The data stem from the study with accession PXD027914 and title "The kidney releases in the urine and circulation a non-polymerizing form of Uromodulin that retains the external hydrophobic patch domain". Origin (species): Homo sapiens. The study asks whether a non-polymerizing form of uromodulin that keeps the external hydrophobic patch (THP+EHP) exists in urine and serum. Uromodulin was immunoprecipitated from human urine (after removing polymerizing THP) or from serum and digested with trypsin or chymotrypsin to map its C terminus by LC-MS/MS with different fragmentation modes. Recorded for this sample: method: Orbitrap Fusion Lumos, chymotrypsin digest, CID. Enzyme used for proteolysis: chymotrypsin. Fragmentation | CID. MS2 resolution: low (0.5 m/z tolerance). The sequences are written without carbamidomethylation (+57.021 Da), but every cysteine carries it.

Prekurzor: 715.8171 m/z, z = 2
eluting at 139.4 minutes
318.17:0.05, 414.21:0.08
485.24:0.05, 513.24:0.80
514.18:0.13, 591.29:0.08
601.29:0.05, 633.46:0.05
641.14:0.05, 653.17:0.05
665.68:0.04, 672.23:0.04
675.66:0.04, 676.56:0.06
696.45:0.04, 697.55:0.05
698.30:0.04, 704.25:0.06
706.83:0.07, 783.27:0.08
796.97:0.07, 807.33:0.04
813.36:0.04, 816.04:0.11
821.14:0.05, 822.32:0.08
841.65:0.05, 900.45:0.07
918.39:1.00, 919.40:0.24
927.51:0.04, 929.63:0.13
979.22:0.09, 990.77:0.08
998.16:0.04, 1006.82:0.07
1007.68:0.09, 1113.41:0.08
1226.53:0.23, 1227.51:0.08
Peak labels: y_2 (318.17); y_5 (591.29); y_8 (918.39); b_4 (414.21); b_5 (513.24); b_9 (927.51); b_11 (1113.41); b_12 (1226.53); y_8-H2O (900.45); b_8-H2O (822.32); a_5 (485.24); parent-H2O++ (706.83); b_5 13C (514.18); y_8 13C (919.40); b_12 13C (1227.51)
Possible identities: {"[Gln->pyro-Glu]-QGMNVPTESGELW": "near certain"}
Chemical formula: C62H91N15O22S | Theoretical neutral mass: 1429.6184 Da | Error: +0.9 ppm | Explained intensity: 67% | Bonds covered: 6 of 12 | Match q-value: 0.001 | Organism: Homo sapiens | Observed mass: 1429.620 Da